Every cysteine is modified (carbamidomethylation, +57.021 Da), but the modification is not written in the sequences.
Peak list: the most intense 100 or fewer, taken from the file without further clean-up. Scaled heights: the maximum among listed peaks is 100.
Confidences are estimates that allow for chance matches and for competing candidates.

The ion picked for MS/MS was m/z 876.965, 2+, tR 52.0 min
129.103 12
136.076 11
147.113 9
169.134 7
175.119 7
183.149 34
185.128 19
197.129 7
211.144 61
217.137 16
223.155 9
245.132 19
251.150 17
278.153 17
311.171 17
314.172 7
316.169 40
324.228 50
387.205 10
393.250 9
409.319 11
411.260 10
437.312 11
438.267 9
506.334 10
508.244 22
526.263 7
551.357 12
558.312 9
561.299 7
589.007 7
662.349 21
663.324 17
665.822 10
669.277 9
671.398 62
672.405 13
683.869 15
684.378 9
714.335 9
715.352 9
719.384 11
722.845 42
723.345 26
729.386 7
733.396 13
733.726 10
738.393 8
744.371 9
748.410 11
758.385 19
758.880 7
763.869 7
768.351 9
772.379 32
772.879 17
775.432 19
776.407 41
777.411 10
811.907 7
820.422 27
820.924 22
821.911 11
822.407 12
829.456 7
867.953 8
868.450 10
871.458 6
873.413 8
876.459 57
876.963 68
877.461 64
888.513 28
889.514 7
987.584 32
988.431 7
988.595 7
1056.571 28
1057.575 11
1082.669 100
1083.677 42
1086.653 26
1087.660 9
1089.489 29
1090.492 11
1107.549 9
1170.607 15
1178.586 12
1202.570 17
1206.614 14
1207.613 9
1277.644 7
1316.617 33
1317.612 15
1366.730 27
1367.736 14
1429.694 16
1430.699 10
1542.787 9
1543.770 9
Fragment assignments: 876.963 = precursor^2; 877.461 = precursor^2 isotope; 211.144 = b2; 324.228 = b3; 183.149 = a2; 1316.617 = y11; 1089.489 = y9; 820.422 = y14^2; 508.244 = y4; 820.924 = y14^2 isotope; 278.153 = y2; 1202.570 = y10; 1429.694 = y12; 1317.612 = y11 isotope; 551.357 = b5; 129.103 = y1-H2O; 409.319 = a4; 437.312 = b4; 1090.492 = y9 isotope; 868.450 = precursor-NH3^2; 1430.699 = y12 isotope; 1542.787 = y13; 147.113 = y1; 744.371 = y6; 715.352 = y12^2; 738.393 = b13^2; 873.413 = y7; 867.953 = precursor-H2O^2; 811.907 = y14-NH3^2; 729.386 = b13-H2O^2; 988.431 = y8
Best candidate: LPLLNLTDEHVTEMK
How sure: confident
Modifications: none
Chemical formula: C77H129N19O25S
Share of listed intensity explained: 35%
Cleavages seen: 12 of 14
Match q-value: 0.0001
Species: Psylliodes chrysocephalus
Neutral mass: 1751.915 Da
Order not shown by the fragments: H10-V11, T12-E13

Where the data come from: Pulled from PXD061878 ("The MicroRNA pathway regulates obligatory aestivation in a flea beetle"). The sample originates from Psylliodes chrysocephalus. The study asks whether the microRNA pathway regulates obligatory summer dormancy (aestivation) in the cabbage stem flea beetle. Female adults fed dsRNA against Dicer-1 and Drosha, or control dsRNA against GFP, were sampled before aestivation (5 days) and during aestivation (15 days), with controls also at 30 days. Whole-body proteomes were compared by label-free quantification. Recorded for this sample: material: whole body, adult females (pool of 4). Cleavage enzyme: trypsin. Fragmentation: HCD; instrument: Q Exactive.